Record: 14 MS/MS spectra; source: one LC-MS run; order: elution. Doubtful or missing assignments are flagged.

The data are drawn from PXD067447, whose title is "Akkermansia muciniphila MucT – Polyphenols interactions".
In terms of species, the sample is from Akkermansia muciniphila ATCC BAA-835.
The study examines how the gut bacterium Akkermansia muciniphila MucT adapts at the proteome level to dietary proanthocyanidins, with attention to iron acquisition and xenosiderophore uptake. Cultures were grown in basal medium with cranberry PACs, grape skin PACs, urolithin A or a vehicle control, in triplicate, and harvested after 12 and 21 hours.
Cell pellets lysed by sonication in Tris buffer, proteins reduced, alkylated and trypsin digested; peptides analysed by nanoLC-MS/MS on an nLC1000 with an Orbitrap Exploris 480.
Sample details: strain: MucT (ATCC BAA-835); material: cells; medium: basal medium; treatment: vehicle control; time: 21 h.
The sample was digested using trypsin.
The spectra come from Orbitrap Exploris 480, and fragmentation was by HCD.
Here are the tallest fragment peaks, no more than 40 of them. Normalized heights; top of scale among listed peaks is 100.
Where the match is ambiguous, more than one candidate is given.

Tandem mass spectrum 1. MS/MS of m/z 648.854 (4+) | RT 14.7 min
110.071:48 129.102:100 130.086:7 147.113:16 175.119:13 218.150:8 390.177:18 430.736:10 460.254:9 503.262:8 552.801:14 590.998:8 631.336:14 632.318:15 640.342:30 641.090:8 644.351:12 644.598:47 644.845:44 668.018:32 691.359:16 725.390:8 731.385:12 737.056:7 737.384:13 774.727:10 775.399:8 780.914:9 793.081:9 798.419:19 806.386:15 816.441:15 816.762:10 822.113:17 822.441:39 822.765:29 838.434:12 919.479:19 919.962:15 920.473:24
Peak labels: no assignments
Top candidate: unidentified

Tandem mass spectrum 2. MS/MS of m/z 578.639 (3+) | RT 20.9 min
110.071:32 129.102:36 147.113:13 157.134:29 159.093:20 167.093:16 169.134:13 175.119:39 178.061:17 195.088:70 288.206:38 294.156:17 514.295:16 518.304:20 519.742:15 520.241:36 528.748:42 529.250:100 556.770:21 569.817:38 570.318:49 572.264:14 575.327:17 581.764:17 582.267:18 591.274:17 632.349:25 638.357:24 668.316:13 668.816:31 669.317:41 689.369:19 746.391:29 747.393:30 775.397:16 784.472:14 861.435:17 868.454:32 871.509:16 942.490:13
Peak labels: no assignments
Top candidate: no reliable match
Part of the spectrum fits: GHVNYPHWSTVGLNGGGGGTGKR/4 at m/z 577.79, with 175.119 (y1+), 195.088 (b2+), 294.156 (b3+), 518.304 (y5+), 575.327 (y6+), 632.349 (y7+), 668.316 (b6+), 689.369 (y8+), 746.391 (y9+)

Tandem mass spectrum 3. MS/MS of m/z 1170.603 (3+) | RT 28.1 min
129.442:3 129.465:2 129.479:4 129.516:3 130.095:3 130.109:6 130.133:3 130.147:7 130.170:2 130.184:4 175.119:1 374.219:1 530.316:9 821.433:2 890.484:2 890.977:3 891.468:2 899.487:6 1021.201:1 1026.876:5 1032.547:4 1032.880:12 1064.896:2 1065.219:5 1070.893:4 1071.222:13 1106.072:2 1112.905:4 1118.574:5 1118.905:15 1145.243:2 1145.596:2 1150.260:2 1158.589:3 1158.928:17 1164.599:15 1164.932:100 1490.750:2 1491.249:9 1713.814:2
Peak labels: no assignments
Top candidate: unidentified

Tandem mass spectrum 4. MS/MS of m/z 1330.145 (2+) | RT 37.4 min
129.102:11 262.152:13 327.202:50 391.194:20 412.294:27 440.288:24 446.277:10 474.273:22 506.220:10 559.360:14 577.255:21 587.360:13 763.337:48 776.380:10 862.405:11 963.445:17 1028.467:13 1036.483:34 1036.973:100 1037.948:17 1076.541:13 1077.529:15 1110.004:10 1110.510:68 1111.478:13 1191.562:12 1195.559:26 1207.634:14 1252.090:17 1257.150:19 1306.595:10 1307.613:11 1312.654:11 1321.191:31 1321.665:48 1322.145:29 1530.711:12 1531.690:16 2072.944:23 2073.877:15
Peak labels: no assignments
Top candidate: no peptide assigned

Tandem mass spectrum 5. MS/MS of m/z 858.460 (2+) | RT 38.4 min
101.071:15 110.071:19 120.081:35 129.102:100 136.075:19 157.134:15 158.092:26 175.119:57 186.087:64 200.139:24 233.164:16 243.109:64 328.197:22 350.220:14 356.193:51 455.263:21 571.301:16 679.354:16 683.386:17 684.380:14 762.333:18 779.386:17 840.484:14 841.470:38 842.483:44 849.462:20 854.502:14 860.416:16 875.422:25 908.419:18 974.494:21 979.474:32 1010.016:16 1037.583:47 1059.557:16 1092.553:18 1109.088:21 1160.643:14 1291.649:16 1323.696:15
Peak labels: no assignments
Top candidate: no peptide assigned
Part of the spectrum fits: NAGIVVAKTPAQMGAALAEAMKNKGM/3 at m/z 858.12, with 186.087 (b2+), 243.109 (b3+), 356.193 (b4+), 455.263 (b5+), 779.386 (y7+), 979.474 (y9+), 1092.553 (y10+), 1291.649 (y13+)

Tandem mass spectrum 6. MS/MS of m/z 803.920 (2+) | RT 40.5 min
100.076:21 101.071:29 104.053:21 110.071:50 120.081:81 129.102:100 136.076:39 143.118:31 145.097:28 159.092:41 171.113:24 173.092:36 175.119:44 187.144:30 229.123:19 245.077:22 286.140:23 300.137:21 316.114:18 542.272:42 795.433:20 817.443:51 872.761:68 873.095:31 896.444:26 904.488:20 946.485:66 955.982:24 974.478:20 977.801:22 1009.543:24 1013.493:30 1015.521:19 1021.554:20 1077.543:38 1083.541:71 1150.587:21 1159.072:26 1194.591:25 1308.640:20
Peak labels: no assignments
Top candidate: unknown

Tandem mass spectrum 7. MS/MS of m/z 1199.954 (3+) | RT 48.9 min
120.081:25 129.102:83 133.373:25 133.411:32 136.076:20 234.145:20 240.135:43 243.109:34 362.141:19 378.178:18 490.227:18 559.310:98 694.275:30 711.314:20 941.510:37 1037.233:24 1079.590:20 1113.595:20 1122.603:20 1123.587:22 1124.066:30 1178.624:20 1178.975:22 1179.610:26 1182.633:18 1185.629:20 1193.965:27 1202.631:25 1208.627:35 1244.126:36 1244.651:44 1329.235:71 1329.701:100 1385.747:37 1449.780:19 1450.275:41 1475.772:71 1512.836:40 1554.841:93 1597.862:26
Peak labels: no assignments
Top candidate: unassigned

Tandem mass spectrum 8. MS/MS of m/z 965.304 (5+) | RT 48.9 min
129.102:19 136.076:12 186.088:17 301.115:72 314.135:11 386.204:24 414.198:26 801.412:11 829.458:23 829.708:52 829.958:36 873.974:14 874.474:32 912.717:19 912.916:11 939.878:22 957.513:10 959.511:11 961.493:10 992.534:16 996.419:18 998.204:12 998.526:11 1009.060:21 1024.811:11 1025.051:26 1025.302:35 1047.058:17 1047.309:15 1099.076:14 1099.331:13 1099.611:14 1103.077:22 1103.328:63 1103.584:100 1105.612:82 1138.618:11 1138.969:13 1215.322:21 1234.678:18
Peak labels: no assignments
Top candidate: unknown

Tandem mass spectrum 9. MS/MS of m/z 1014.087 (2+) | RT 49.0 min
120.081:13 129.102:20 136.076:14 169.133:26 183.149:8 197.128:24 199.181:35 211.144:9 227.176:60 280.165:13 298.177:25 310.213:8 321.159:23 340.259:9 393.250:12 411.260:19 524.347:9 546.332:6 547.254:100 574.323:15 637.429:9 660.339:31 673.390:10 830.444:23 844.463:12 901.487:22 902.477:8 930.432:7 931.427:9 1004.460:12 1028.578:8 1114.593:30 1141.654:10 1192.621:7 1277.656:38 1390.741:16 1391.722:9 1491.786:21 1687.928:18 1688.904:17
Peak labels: no assignments
Top candidate: unknown

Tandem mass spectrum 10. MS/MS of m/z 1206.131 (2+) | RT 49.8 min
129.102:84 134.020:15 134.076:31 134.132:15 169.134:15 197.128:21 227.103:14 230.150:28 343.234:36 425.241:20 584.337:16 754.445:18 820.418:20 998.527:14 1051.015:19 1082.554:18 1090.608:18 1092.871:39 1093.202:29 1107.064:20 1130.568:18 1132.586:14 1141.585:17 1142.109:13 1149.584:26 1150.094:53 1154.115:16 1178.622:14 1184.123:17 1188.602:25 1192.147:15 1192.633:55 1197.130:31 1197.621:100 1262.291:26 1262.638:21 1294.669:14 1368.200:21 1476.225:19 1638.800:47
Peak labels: no assignments
Top candidate: no reliable match

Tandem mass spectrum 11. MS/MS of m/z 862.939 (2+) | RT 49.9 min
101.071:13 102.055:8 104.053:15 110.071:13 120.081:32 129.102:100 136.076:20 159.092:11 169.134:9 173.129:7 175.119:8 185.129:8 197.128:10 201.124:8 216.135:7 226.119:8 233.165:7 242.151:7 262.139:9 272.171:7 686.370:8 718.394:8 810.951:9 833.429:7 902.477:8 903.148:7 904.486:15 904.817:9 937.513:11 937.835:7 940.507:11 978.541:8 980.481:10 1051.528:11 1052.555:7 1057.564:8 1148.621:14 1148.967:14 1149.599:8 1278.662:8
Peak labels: no assignments
Top candidate: unassigned

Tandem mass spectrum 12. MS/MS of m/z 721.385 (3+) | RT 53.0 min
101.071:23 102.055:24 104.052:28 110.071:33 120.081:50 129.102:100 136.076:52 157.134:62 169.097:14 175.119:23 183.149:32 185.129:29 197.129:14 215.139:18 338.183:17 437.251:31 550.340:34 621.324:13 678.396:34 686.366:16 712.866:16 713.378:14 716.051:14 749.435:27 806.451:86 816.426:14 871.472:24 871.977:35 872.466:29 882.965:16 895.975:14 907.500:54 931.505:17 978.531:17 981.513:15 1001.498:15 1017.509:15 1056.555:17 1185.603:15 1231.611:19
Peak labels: no assignments
Top candidate: not identified

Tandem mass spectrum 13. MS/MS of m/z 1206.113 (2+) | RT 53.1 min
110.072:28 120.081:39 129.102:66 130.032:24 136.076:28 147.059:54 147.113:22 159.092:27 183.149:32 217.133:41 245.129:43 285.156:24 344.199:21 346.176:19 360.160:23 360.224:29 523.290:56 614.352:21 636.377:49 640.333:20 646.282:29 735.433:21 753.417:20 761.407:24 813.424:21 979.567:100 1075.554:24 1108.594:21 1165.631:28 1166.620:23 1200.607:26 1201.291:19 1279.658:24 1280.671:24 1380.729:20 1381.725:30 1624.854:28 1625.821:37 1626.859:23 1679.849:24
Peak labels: no assignments
Top candidate: unidentified

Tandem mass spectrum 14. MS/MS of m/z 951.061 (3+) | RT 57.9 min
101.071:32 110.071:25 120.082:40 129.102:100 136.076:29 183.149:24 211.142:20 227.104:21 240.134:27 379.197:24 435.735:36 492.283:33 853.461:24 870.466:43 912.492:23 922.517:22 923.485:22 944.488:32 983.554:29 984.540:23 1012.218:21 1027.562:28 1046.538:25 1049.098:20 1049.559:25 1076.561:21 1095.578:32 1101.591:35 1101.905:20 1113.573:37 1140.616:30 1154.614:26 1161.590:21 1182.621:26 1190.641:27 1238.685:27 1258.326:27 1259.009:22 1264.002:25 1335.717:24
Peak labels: no assignments
Top candidate: not identified